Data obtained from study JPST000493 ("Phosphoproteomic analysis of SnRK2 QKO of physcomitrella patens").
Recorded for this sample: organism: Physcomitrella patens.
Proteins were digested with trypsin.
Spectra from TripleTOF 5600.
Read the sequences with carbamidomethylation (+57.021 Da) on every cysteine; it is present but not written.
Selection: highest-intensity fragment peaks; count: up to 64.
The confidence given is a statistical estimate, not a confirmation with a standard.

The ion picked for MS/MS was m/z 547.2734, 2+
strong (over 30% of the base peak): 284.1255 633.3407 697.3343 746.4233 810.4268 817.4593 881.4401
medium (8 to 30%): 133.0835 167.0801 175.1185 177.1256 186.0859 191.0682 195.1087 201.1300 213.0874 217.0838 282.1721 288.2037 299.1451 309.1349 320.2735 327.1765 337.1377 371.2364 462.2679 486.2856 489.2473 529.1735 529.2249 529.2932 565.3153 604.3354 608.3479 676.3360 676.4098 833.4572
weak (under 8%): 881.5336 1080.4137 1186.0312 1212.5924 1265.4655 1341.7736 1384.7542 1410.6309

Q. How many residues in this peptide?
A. Residues: 9.

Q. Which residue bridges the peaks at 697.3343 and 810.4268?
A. They sit 113.0925 apart, and that matches leucine or isoleucine (L/I) (residue mass 113.0841).

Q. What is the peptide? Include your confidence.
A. DPALFDM[Oxidation]LR, 95%

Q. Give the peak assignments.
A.
y1	175.1185
b2	213.0874
b3	284.1255
y2	288.2037
y5-CH4SO	633.3407
y5	697.3343
y6-CH4SO	746.4233
y6	810.4268
y7-CH4SO	817.4593
y7	881.4401

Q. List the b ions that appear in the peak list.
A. b2 and b3.

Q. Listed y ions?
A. y1, y2, y5, y6 and y7.

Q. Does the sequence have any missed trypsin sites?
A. Zero missed sites.

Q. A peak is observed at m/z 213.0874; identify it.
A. The ion observed at m/z 213.0874 is b2. It represents the first 2 residues (DP), charge 1+.